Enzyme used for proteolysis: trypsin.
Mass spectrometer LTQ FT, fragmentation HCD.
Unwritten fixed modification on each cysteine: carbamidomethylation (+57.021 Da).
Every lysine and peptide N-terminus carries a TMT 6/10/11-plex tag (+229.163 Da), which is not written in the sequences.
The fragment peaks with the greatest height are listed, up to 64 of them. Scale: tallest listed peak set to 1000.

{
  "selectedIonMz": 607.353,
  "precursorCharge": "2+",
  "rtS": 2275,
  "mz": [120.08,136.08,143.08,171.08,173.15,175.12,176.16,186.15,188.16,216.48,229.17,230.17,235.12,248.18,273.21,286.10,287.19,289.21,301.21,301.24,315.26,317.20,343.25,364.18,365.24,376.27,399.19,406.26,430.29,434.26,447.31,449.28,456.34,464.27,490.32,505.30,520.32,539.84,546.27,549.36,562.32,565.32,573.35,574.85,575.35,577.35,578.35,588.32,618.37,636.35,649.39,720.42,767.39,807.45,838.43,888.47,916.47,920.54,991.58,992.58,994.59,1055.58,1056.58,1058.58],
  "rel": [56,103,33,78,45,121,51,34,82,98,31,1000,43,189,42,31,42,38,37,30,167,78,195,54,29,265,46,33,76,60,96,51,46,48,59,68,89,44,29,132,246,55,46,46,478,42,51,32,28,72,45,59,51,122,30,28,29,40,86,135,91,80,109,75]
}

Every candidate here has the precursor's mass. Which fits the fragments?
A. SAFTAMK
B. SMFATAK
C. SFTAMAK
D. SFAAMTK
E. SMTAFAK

Choose C, SFTAMAK. b and y ions matched: 5 for A, 5 for B, 10 for C, 4 for D and 5 for E.

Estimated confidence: 0.99
What each peak is: 230.17 intact tag, 376.27 y1, 447.31 y2, 317.20 b1, 430.29 y2-17, 636.35 b4, 120.08 immonium F, 565.32 b3, 767.39 b5, 578.35 y3, 464.27 b2, 649.39 y4, 289.21 a1, 838.43 b6